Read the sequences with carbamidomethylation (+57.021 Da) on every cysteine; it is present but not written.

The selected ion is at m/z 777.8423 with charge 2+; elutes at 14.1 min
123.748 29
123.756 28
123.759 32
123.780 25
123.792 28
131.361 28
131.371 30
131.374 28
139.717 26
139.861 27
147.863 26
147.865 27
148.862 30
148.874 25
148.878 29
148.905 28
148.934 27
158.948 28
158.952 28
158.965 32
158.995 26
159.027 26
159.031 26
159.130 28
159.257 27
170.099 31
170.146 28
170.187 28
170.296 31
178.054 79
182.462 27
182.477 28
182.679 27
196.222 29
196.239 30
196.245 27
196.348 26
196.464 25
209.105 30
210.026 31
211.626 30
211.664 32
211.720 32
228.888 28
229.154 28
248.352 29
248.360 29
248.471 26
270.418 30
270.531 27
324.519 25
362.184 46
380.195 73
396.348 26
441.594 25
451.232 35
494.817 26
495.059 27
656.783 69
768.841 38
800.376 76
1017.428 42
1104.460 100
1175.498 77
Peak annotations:
y7	800.376
y9 +GC	1017.428
y10 +S	1104.460
y11 +A	1175.498
y12++ +H	656.783
b3 +EIH	380.195
b4 +A	451.232
b3-H2O	362.184
p-H2O++	768.841
Call: EIHASGCPAERPAC (90%)
Modified residues: only the fixed ones; Chemical formula: C62H99N21O22S2; Calculated mass: 1553.6715 Da; Mass error: -0.9 ppm; Cleavages seen: 5 of 13; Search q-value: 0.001; Precursor neutral mass: 1553.670 Da; Peptide ends: one end was not made by the enzyme

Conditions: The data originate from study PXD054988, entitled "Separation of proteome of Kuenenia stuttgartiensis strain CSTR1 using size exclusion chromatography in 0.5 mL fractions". Sample from Candidatus Kuenenia stuttgartensis. Cell extract of the anammox bacterium Kuenenia stuttgartiensis strain CSTR1 was separated by size exclusion chromatography into 0.5 mL fractions. Each fraction and the crude extract were analysed by shotgun proteomics to map protein elution profiles. Protein digestion was performed with trypsin. Acquired on Orbitrap Fusion with HCD.